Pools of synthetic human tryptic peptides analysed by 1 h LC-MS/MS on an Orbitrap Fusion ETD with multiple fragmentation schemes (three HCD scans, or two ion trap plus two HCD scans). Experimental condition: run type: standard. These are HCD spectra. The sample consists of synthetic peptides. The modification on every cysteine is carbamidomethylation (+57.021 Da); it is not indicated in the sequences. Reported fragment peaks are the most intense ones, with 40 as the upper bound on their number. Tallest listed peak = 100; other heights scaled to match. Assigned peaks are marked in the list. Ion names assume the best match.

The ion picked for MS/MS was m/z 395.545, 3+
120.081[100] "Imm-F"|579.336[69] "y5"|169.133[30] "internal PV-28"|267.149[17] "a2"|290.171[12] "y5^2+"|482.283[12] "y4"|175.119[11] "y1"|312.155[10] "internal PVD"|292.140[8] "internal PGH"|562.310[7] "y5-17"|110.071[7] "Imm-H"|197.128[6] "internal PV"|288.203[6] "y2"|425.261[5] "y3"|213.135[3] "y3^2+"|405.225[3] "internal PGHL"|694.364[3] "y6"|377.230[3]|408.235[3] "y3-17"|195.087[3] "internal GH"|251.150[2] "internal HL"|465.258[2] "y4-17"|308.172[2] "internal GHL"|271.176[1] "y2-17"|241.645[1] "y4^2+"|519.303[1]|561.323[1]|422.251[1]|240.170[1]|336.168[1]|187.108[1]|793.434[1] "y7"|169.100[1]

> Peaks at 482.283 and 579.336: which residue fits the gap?
The interval measures 97.053 and matches proline (P), residue mass 97.053.

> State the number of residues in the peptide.
The peptide has 10 residues.

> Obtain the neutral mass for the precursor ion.
Applying (m/z − 1.00728) × 3 yields 1183.613 Da.

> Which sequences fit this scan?
FFPVDPGHLR
ID confidence: 0.99

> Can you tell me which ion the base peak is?
It is Imm-F at m/z 120.081: the immonium ion of phenylalanine.

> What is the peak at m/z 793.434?
m/z 793.434, ion y7, the last 7 residues (VDPGHLR), charge 1+.

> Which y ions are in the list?
y1, y2, y3, y4, y5, y6 and y7.